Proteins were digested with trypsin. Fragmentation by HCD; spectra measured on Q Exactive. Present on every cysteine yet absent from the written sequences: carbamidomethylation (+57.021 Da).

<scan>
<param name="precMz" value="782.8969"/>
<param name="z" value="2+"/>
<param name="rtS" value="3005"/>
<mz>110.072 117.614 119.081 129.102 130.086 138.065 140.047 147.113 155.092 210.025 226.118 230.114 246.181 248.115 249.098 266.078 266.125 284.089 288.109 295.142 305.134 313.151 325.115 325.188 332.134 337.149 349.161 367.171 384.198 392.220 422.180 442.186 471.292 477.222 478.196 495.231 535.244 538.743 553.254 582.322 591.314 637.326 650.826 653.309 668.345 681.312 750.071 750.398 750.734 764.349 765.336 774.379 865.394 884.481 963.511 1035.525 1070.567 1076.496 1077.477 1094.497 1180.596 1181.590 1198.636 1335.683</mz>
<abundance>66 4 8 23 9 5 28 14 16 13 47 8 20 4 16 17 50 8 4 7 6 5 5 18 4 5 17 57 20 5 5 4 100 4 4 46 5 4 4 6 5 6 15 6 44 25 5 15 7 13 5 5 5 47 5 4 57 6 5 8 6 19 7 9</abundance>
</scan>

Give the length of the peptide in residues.
Its length is 13 residues.

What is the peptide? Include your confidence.
TQHQWTPSQPQVK
Assignment confidence: very strong, 99%

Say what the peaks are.
110.072: imm H
129.102: y1-H2O+
130.086: y1-NH3+
147.113: y1+
226.118: internal QP
230.114: b2+
246.181: y2+
266.125: internal QH
295.142: internal PSQ-H2O
313.151: internal PSQ
325.188: internal PQV
349.161: b3-H2O+
367.171: b3+
392.220: y7++
471.292: y4+
477.222: b4-H2O+
495.231: b4+
538.743: b9-H2O++
553.254: internal HQWT
582.322: y5-NH3+
637.326: internal PSQPQV
668.345: y11++
681.312: b5+
764.349: b6-H2O+
765.336: b6-NH3+
774.379: prec-NH3++
884.481: y8+
1070.567: y9+
1076.496: b9-H2O+
1077.477: b9-NH3+
1094.497: b9+
1180.596: y10-H2O+
1181.590: y10-NH3+
1198.636: y10+
1335.683: y11+

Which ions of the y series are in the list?
y1, y2, y4, y7, y8, y9, y10 and y11.

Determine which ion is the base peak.
The ion y4+ accounts for m/z 471.292: the last 4 residues (PQVK), charge 1+.

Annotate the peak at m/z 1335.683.
m/z 1335.683 corresponds to y11+, i.e. the last 11 residues (HQWTPSQPQVK), charge 1+.

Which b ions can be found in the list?
b2, b3, b4, b5 and b9.